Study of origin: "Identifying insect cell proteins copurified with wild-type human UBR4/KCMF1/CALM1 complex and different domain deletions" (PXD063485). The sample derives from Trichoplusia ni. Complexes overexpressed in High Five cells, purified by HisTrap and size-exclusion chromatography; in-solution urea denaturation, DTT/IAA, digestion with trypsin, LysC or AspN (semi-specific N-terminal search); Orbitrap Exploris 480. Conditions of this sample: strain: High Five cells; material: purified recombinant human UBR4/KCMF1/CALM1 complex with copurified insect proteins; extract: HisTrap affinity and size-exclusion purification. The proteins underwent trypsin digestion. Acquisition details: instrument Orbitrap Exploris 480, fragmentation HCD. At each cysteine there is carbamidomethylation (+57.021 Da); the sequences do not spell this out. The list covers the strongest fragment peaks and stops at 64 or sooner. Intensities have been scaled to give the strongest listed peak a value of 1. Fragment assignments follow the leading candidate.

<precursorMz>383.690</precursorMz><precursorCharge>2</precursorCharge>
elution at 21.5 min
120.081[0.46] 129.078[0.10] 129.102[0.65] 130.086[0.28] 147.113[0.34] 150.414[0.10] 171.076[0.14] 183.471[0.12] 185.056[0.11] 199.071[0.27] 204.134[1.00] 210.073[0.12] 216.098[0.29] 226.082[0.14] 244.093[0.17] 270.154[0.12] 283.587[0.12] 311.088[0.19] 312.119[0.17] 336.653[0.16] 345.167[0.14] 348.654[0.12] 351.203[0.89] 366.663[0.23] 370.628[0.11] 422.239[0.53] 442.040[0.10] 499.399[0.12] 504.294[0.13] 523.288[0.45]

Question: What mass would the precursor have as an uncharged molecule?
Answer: M = (m/z − 1.00728) × 2 = 765.365 Da.

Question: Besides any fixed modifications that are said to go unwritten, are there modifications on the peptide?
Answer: Modifications to report: none.

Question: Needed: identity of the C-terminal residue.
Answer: Lysine [K].

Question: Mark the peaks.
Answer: 147.113 (y1 +K), 204.134 (y2 +G), 351.203 (y3 +F), 422.239 (y4 +A), 523.288 (y5 +T), 244.093 (b2 +NE), 129.102 (y1-H2O), 130.086 (y1-NH3), 226.082 (b2-H2O), 216.098 (a2), 120.081 (F immonium)

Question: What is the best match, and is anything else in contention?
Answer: NETAFGK [very high, 99%]

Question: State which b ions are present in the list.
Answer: b2.

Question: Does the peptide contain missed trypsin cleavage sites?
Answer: No, none.